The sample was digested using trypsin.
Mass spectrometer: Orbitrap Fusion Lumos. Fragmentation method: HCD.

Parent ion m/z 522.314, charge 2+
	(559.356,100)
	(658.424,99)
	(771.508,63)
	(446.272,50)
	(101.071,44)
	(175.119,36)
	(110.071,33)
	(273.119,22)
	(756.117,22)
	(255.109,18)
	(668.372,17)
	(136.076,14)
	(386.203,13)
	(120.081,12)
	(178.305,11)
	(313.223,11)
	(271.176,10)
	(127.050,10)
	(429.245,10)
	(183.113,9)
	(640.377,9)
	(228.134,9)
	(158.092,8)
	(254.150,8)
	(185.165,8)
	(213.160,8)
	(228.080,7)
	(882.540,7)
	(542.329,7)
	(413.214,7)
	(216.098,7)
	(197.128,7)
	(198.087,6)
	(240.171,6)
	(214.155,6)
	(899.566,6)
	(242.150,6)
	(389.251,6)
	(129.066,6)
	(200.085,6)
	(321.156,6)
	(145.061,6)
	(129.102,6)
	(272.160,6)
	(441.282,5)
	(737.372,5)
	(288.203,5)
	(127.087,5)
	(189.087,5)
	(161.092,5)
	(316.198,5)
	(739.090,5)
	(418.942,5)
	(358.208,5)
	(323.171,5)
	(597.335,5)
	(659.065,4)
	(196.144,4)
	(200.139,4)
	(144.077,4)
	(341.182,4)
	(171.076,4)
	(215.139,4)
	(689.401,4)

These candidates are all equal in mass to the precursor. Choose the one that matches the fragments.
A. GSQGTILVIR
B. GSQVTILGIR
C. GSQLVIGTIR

The answer is C, GSQLVIGTIR. Matched b and y ions per candidate: 6 for A, 6 for B and 11 for C.

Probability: 99%
Fragment ions: {"175.12": "y1", "288.20": "y2", "389.25": "y3", "446.27": "y4", "559.36": "y5", "658.42": "y6", "771.51": "y7", "899.57": "y8", "145.06": "b2", "273.12": "b3", "386.20": "b4", "158.09": "y1-NH3", "271.18": "y2-NH3", "429.25": "y4-NH3", "542.33": "y5-NH3", "882.54": "y8-NH3", "441.28": "y8-H2O 2+", "127.05": "b2-H2O", "255.11": "b3-H2O", "358.21": "a4", "185.17": "int(LV-CO)", "197.13": "int(TI-H2O)", "198.09": "int(SQ-H2O)", "213.16": "int(LV)", "214.16": "int(QL-CO)", "215.14": "int(TI)", "216.10": "int(SQ)", "242.15": "int(QL)", "254.15": "int(IGT-H2O)", "272.16": "int(IGT)", "101.07": "imm Q"}